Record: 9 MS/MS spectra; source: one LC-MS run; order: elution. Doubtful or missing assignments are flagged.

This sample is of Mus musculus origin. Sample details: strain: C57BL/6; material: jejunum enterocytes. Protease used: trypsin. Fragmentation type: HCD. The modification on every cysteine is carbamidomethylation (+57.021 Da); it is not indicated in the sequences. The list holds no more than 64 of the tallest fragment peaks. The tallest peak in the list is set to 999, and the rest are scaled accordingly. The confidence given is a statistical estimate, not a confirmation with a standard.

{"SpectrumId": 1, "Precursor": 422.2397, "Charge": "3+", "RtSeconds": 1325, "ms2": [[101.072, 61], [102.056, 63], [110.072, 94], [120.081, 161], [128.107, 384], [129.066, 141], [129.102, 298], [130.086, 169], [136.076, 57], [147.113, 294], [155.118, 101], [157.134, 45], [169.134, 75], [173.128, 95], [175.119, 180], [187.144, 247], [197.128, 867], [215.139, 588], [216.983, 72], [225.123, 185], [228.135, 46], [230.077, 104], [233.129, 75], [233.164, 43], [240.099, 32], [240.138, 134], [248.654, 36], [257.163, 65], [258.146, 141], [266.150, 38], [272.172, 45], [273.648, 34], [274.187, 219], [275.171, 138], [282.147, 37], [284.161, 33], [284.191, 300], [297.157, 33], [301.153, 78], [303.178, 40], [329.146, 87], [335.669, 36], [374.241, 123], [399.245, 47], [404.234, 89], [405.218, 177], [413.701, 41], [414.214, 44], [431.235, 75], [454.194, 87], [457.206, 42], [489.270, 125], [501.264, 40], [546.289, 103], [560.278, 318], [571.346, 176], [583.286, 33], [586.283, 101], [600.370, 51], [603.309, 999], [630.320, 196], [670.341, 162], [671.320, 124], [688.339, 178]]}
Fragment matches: {"129.102": "y1-18", "147.113": "y1", "130.086": "y1-17", "670.341": "y6", "120.081": "imm. F", "240.138": "b4-17^2", "546.289": "y10-17^2", "399.245": "b3", "335.669": "y6^2", "248.654": "b4^2"}
Proposed peptide: RKNPVTSTFSK
Confidence: 90%
Error: +2.9 ppm; From protein: 5'-AMP-activated protein kinase catalytic subunit alpha-1 (Prkaa1, Q5EG47); Taxon: Mus musculus

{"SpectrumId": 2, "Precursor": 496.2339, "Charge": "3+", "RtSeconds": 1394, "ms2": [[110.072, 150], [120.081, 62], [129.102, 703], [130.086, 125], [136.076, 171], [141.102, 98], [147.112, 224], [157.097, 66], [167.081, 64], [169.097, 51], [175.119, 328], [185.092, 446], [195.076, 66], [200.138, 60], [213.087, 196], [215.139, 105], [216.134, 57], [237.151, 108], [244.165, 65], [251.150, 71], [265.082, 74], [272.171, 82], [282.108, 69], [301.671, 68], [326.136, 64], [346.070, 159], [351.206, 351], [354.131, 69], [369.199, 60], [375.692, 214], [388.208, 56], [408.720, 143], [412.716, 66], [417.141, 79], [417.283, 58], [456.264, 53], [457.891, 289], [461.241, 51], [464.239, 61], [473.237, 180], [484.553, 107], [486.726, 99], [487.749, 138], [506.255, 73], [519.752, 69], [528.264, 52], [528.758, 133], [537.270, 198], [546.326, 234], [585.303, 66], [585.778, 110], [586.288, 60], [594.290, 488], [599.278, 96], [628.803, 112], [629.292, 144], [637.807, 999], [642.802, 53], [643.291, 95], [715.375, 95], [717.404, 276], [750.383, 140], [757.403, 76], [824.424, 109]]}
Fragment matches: {"637.807": "y11^2", "594.290": "y10^2", "185.092": "a2", "351.206": "y6^2", "175.119": "y1", "457.891": "y12^3", "537.270": "y9^2", "213.087": "b2", "473.237": "y8^2", "629.292": "y11-17^2", "408.720": "y7^2", "528.758": "y9-17^2", "628.803": "y11-18^2", "585.778": "y10-17^2", "237.151": "y4^2", "282.108": "b3-18", "301.671": "y5^2", "195.076": "b2-18", "464.239": "y8-18^2", "456.264": "y4-17", "528.264": "y9-18^2"}
Proposed peptide: DPSNQEDVEAARR
Confidence: 99%
Error: -0.6 ppm; From protein: Lactase/phlorizin hydrolase (Lct, F8VPT3); Taxon: Mus musculus

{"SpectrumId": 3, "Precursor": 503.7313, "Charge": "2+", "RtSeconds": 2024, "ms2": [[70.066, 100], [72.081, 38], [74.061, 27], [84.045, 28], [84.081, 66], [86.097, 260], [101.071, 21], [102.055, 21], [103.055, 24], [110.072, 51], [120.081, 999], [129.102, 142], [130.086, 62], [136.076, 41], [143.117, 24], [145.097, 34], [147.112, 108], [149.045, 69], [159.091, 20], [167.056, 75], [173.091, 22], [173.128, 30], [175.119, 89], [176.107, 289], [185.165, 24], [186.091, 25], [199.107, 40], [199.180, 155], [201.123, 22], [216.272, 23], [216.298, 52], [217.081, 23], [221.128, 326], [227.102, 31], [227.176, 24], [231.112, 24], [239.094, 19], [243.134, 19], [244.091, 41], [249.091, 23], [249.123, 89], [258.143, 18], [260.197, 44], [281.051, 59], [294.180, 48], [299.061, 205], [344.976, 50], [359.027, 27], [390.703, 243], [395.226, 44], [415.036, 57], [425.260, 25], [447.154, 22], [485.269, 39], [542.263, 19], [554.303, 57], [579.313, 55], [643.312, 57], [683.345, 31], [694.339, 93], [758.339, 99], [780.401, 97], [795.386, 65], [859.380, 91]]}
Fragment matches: {"120.081": "imm. F", "221.128": "a2", "129.102": "y1-18", "147.112": "y1", "758.339": "y6", "694.339": "y6-64", "859.380": "y7", "249.123": "b2", "84.081": "imm. K-17", "795.386": "y7-64", "130.086": "y1-17", "643.312": "y5", "579.313": "y5-64", "294.180": "y2", "395.226": "y3", "74.061": "imm. T", "231.112": "b2-18", "542.263": "y4"}
Proposed peptide: FTDTM[Oxidation]TFK
Confidence: 99%
Error: +0.3 ppm; From protein: UDP-glucuronosyltransferase 1A7 (Ugt1a7, Q6ZQM8); Taxon: Mus musculus
Apparently also in the isolation window: LLPEEHLR/2 at m/z 503.79, with y1 175.119, b2 227.176, y3 425.260, y4 554.303, y5 683.345, y6 780.401

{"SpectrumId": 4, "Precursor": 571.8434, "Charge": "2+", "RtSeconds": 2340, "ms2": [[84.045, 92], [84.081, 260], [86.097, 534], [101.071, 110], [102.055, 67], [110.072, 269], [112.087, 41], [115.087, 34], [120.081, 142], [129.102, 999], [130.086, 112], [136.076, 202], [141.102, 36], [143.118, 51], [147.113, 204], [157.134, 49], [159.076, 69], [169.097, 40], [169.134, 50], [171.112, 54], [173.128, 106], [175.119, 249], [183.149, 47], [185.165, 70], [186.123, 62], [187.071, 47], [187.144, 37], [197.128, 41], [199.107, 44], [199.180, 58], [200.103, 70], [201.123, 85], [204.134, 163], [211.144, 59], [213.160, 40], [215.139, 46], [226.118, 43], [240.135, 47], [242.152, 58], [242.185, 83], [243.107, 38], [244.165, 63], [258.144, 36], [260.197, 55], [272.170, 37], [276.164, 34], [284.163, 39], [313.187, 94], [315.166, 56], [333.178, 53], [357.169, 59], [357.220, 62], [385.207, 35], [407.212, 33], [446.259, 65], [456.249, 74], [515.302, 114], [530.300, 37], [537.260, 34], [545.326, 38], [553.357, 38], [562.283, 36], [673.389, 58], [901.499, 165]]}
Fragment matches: {"129.102": "y1-18", "86.097": "imm. L/I", "84.081": "imm. K-17", "147.113": "y1", "901.499": "y8", "204.134": "y2", "515.302": "y9^2", "130.086": "y1-17", "101.071": "imm. Q", "84.045": "imm. E-18", "242.185": "b2", "456.249": "int. DIQV", "102.055": "imm. E", "446.259": "y4", "186.123": "y2-18", "357.220": "b3", "673.389": "y6", "315.166": "y3-18", "333.178": "y3", "545.326": "y5"}
Proposed peptide: LKDIQVLEGK
Confidence: 99%
Error: +1.4 ppm; From protein: NudC domain-containing protein 1 (Nudcd1, Q6PIP5); Taxon: Mus musculus

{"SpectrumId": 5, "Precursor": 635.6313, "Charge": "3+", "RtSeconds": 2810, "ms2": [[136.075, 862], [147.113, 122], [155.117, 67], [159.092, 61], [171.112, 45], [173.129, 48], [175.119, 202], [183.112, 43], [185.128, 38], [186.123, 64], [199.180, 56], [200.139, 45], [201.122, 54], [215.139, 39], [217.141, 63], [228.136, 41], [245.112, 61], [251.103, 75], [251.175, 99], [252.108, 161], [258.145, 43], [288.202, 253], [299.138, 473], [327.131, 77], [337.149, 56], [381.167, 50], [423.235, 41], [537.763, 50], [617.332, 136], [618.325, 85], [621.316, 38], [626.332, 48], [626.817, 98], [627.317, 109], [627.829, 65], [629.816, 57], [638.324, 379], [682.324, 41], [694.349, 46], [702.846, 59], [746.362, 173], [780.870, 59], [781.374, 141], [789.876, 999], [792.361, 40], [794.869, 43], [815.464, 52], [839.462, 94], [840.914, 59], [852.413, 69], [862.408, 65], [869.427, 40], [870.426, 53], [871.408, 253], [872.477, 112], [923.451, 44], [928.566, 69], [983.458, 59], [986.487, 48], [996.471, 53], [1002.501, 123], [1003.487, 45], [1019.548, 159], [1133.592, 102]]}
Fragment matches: {"789.876": "y13^2", "136.075": "imm. Y", "299.138": "a2", "638.324": "y10^2", "871.408": "y14^2", "175.119": "y1", "746.362": "y12^2", "327.131": "b2", "251.103": "int. YS", "862.408": "y14-18^2", "780.870": "y13-18^2", "702.846": "y11^2", "629.816": "y10-17^2", "200.139": "int. NL-28", "228.136": "int. NL", "423.235": "y3"}
Proposed peptide: YYSSEPNNLREEFTR
Confidence: 99%
Error: +1.1 ppm; From protein: Band 4.1-like protein 4B (Epb41l4b, Q9JMC8); Taxon: Mus musculus
Apparently also in the isolation window: HNFGPITTDIR/2 at m/z 635.83, with b2 252.108, y2 288.202, y7 815.464, y8 872.477, b9 983.458, y9 1019.548, y10 1133.592

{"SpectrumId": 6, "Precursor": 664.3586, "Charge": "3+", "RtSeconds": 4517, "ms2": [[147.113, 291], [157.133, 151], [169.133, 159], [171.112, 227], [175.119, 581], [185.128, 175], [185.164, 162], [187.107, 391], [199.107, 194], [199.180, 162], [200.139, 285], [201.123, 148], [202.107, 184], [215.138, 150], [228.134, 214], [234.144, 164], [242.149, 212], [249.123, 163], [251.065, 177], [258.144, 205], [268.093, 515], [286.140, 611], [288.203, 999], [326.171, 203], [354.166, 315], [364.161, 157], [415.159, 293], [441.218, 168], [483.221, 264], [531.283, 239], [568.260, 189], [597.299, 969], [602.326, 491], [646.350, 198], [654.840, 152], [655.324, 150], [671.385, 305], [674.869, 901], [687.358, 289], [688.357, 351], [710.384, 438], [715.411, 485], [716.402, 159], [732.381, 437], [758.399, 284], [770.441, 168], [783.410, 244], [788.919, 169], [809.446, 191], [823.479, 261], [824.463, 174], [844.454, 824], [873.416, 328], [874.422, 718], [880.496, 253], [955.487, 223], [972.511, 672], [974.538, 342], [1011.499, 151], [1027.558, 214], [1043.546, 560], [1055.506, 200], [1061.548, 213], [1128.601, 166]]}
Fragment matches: {"597.299": "y5", "710.384": "y6", "147.113": "y1", "200.139": "a3", "483.221": "y4-17", "228.134": "b3", "1055.506": "b11", "234.144": "y2"}
Proposed peptide: GGIGPFSEPVNIIIPEHSK
Confidence: 90%
Error: +0.8 ppm; From protein: Tyrosine-protein kinase Mer (Mertk, Q60805); Taxon: Mus musculus

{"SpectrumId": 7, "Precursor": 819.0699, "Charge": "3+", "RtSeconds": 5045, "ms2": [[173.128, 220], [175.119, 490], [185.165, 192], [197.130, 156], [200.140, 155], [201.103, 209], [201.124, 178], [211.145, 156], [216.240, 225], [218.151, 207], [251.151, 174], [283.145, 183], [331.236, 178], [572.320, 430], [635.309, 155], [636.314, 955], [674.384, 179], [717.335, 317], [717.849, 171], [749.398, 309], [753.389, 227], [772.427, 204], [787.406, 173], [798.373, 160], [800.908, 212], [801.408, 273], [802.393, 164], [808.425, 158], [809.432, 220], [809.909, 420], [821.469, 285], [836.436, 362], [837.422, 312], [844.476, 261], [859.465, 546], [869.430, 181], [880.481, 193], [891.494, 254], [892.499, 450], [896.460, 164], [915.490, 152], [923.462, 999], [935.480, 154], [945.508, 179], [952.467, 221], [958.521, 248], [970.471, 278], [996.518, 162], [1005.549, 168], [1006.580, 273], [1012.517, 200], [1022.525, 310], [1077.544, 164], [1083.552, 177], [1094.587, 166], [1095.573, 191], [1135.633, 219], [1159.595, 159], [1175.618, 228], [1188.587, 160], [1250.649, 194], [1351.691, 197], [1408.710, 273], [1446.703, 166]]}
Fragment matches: {"923.462": "y9", "636.314": "y6", "859.465": "y9-64", "175.119": "y1", "836.436": "y8", "717.335": "b13^2", "1022.525": "y10", "749.398": "y7", "970.471": "b9", "952.467": "b9-18", "772.427": "y8-64", "869.430": "b8", "1188.587": "b11"}
Proposed peptide: GSEKPLEQTFANMVSSLGSGM[Oxidation]IR
Confidence: 90%
Error: -0.2 ppm; From protein: Phosphatidylinositol-3-phosphatase SAC1 (Sacm1l, Q9EP69); Taxon: Mus musculus

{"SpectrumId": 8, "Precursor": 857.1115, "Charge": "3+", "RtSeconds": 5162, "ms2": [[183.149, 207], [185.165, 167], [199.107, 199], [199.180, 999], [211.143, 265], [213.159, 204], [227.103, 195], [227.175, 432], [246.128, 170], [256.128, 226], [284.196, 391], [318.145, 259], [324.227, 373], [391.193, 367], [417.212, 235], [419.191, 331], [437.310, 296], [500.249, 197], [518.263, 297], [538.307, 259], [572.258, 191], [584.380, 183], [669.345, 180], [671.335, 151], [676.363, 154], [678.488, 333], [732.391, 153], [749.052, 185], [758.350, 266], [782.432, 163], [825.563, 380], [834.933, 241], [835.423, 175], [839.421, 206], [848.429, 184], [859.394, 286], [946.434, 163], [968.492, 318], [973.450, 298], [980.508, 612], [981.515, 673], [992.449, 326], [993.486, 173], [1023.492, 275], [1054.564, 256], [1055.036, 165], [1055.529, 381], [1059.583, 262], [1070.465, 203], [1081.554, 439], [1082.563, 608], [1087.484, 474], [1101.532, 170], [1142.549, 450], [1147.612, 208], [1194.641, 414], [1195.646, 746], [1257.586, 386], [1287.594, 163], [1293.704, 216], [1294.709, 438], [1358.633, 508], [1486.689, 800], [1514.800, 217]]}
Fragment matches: {"1087.484": "y9", "825.563": "b7", "678.488": "b6", "973.450": "y8", "859.394": "y7", "1023.492": "y9-64", "758.350": "y6", "1070.465": "y9-17", "572.258": "y4", "946.434": "y16^2", "676.363": "b12-18^2", "671.335": "y5"}
Proposed peptide: KLPILIFPEGTCINNTSVMM[Oxidation]FK
Confidence: 50%
Alternatives: KLPILIFPEGTCINNTSVM[Oxidation]MFK, 40%
Same sequence; the site is what is uncertain.

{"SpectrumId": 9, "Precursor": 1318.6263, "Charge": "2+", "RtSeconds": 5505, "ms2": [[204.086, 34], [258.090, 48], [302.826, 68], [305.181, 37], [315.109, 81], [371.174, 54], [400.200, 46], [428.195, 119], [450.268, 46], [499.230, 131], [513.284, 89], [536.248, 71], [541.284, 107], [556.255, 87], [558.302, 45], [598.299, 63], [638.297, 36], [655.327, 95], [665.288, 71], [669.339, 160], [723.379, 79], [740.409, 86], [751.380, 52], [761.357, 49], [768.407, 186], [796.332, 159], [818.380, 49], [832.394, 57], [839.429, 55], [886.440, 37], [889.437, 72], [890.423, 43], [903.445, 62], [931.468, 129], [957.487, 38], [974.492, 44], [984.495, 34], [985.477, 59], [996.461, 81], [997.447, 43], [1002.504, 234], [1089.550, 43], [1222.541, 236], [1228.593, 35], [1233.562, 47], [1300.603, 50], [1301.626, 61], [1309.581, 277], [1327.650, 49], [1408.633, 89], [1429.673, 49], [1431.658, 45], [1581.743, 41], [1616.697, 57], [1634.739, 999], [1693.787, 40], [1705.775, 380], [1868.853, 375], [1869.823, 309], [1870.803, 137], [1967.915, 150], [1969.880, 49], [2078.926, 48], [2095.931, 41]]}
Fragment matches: {"1634.739": "y15", "1705.775": "y16", "1868.853": "y17", "1309.581": "y12", "1222.541": "y11", "1002.504": "b9", "768.407": "b7", "669.339": "b6", "796.332": "y7", "1967.915": "y18", "499.230": "int. PCLQ", "931.468": "b8", "428.195": "b4", "541.284": "b5", "513.284": "a5", "1408.633": "y13", "740.409": "a7", "996.461": "y9", "315.109": "int. GPC", "536.248": "y5", "665.288": "y6", "598.299": "int. PCLQV", "985.477": "b9-17", "1616.697": "y15-18", "371.174": "int. PCL", "751.380": "b7-17", "1327.650": "b12", "2078.926": "y19-17", "258.090": "int. PC", "1233.562": "y22^2", "400.200": "a4", "2095.931": "y19", "305.181": "y3", "1228.593": "b11", "984.495": "b9-18"}
Proposed peptide: LGPCLQVYAPEVSPESIMECATGK
Confidence: 99%
Error: +1.8 ppm; From protein: Gamma-interferon-inducible lysosomal thiol reductase (Ifi30, Q9ESY9); Taxon: Mus musculus